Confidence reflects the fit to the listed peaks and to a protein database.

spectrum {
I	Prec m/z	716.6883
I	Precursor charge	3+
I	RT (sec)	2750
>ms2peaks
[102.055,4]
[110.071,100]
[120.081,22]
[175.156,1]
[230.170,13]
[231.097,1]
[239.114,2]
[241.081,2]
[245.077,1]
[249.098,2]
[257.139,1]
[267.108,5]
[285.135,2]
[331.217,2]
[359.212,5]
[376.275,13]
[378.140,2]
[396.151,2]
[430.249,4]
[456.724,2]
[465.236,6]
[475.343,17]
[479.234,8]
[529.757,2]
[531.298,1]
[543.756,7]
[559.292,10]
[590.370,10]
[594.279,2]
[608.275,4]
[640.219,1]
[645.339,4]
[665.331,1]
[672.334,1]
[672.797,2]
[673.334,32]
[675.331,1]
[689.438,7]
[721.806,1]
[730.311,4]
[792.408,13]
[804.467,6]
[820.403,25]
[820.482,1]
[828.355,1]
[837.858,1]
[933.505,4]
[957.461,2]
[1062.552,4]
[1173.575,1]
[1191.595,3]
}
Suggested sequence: [+229.1629]-EAENFHEEEDVDVK[+229.1629]
Reliability: 0.99
Molecular formula: C87[13C]8H144N20[15N]2O34; Matched intensity: 93%; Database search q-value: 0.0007; Protein match: Nexilin (NEXN, G1U3F3); Taxon: Oryctolagus cuniculus; Observed mass: 2147.043 Da; Stretches of unproven order: none
Assignments: imm(E) at 102.055; imm(H) at 110.071; imm(F) at 120.081; cleaved tag at 230.170; int HE-CO at 239.114; int ED at 245.077; int HE-H2O at 249.098; int FH-CO at 257.139; int HE at 267.108; int FH at 285.135; a1 at 331.217; b1 at 359.212; y1 at 376.275; int HEE-H2O at 378.140; int HEE at 396.151; b2 at 430.249; y2 at 475.343; b6++ at 479.234; a3 at 531.298; b7++ at 543.756; b3 at 559.292; y3 at 590.370; b8++ at 608.275; a4 at 645.339; b9++ at 672.797; b4 at 673.334; y4 at 689.438; b10++ at 730.311; a5 at 792.408; y5 at 804.467; b5 at 820.403; b12-H2O++ at 828.355; y6 at 933.505; b6 at 957.461; y7 at 1062.552; y8-H2O at 1173.575; y8 at 1191.595

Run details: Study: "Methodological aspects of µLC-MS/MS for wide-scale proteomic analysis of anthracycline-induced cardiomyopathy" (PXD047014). The biological source of the sample is Oryctolagus cuniculus. The proteins underwent trypsin digestion. Setup: Q Exactive, HCD.